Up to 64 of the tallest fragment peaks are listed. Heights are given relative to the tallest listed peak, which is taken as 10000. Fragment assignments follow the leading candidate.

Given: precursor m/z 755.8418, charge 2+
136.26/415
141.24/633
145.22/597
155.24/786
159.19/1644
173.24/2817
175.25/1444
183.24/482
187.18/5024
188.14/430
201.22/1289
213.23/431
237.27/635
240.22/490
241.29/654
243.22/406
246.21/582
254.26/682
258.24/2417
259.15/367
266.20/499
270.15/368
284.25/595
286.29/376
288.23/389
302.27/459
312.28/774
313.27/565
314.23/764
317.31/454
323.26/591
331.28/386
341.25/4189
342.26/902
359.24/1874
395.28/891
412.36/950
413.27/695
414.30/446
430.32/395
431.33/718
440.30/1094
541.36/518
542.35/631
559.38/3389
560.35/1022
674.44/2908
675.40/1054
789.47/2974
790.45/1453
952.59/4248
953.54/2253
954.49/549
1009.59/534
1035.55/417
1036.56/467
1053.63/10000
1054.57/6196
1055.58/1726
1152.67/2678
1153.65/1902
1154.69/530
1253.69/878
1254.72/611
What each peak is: 1053.63 [y9], 1054.57 [y9 13C], 187.18 [b2], 952.59 [y8], 341.25 [b4-H2O], 559.38 [y5 or b6], 789.47 [y7], 674.44 [y6], 1152.67 [y10], 258.24 [b3], 953.54 [y8 13C], 1153.65 [y10 13C], 359.24 [b4], 159.19 [a2], 790.45 [y7 13C], 175.25 [y1], 440.30 [b5-H2O], 675.40 [y6 13C], 395.28 [y7 2+], 1253.69 [y11], 431.33 [y4], 1254.72 [y11 13C], 246.21 [y2], 240.22 [b3-H2O], 1036.56 [y9-NH3], 317.31 [y3], 1035.55 [y9-H2O], 136.26 [immonium Y], 430.32 [a5], 331.28 [a4]
Peptide: GEATVTYDDQNAAR (99%)
PTMs: none
Formula: C61H95N19O26
Theoretical neutral mass: 1509.6696 Da
Mass error: -0.3 ppm
Matched intensity: 72%
Cleavages seen: 11 of 13
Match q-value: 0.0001
Precursor neutral mass: 1509.669 Da
Order not shown by the fragments: G1-E2, D9-Q10

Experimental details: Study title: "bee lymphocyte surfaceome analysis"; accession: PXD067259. Sample: Apis mellifera. The sample: material: hemocytes; extract: cell-surface tryptic shaving peptides. Proteins were digested with trypsin. Fragmentation was carried out by HCD, with Orbitrap Exploris 240 as the instrument. Low-resolution MS/MS; allow 0.5 m/z on fragment masses.